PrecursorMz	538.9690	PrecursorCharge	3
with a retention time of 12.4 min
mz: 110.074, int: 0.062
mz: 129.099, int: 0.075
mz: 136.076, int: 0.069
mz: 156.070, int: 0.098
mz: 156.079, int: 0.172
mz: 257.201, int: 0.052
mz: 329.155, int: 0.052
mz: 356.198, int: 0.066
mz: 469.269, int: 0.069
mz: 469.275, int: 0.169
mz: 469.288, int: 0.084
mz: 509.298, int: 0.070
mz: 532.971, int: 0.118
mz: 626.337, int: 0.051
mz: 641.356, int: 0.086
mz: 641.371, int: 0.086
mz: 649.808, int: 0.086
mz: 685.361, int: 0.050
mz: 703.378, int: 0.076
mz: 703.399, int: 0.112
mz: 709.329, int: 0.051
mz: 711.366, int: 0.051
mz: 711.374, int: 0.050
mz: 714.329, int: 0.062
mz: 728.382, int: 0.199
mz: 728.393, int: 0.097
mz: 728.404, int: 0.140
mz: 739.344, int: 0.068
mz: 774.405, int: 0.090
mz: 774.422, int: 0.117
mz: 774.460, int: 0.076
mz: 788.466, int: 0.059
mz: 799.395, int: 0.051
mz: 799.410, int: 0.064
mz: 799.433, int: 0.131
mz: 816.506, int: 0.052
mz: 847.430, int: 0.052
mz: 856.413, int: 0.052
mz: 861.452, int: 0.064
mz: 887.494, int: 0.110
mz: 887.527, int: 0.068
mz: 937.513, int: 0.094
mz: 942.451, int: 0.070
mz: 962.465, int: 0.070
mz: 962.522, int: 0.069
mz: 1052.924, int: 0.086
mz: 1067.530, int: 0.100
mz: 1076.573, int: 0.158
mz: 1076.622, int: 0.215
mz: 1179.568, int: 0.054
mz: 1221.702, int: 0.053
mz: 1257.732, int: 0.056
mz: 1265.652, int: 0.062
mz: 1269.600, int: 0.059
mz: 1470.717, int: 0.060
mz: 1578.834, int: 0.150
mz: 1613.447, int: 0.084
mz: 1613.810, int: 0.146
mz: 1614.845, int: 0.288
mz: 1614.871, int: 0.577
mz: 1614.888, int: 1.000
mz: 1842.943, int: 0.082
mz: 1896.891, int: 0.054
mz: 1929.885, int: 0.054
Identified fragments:
y(1) +H 156.079
y(3) +TV 356.198
y(4) +I 469.275
y(6) +TA 641.356
y(7) +S 728.393
y(8) +A 799.433
b(6) 703.378
b(8) +IA 887.494
b(6)-H2O 685.361
precursor-H2O^3 532.971
precursor 1614.888
immonium H 110.074
Suggested sequence: IDKKSMIASTAITVH
Match confidence: confident
Elemental formula: C70H123N19O22S | Source protein: CD166 antigen (ALCAM, Q13740) | Protein positions: 316-330 | Observed mass: 1613.885 Da | Order not fixed by the main ion series: I1-M6, T10-A11, T13-V14

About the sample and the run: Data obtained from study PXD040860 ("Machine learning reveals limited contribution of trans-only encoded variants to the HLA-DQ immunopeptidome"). The sample material stems from Homo sapiens. Experimental condition: run type: fraction series; strain: IHW09052; material: HLA-homozygous B lymphoblastoid cells; medium: RPMI with 15% fetal bovine serum and sodium pyruvate; extract: HLA-DQ-bound peptides (SPVL3 antibody affinity eluate); fraction: RP-HPLC fraction 19. There was no protease digestion in this experiment. Spectra from TripleTOF 5600.